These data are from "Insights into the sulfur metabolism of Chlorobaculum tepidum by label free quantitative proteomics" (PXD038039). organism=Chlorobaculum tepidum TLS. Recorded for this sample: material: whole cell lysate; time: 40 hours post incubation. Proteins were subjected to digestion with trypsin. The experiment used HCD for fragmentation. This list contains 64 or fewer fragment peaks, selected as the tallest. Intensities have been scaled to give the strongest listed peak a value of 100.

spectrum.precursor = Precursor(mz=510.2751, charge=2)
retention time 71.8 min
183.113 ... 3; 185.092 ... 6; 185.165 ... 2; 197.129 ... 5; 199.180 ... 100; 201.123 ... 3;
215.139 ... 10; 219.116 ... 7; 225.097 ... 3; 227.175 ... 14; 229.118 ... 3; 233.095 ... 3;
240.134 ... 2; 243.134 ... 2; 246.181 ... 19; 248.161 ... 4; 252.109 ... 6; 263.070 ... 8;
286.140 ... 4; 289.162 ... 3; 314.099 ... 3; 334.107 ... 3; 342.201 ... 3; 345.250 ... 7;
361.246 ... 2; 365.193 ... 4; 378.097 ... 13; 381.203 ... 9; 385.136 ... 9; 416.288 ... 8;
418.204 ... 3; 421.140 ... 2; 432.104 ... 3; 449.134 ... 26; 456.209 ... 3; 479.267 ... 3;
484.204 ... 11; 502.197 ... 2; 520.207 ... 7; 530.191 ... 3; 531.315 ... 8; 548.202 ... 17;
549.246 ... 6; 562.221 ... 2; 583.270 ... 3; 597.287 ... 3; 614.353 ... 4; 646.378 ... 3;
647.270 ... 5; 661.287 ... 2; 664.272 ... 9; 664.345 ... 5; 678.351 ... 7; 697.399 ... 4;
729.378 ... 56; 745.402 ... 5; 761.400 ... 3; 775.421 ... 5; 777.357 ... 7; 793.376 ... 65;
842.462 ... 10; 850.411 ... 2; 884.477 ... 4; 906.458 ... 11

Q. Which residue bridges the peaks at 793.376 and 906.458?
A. It works out to 113.082, which fits leucine or isoleucine (L/I) (residue mass 113.084).

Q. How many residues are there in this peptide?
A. It contains 9 residues.

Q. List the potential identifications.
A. LIDM[Oxidation]DAVVK [0.99]

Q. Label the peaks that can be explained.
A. 246.181 [y(2)]; 345.250 [y(3)]; 416.288 [y(4)]; 531.315 [y(5)]; 678.351 [y(6)]; 793.376 [y(7)]; 906.458 [y(8)]; 227.175 [b(2)]; 342.201 [b(3)]; 614.353 [y(6)-CH4SO]; 729.378 [y(7)-CH4SO]; 842.462 [y(8)-CH4SO]; 199.180 [a(2)]; 201.123 [internal ID-CO]; 229.118 [internal ID]; 263.070 [internal DM[Oxidation]]; 286.140 [internal DAV]; 334.107 [internal M[Oxidation]DA]; 378.097 [internal DM[Oxidation]D]; 449.134 [internal DM[Oxidation]DA]

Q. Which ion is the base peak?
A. The peak at m/z 199.180 is a(2): the first 2 residues (LI), charge 1+, minus CO.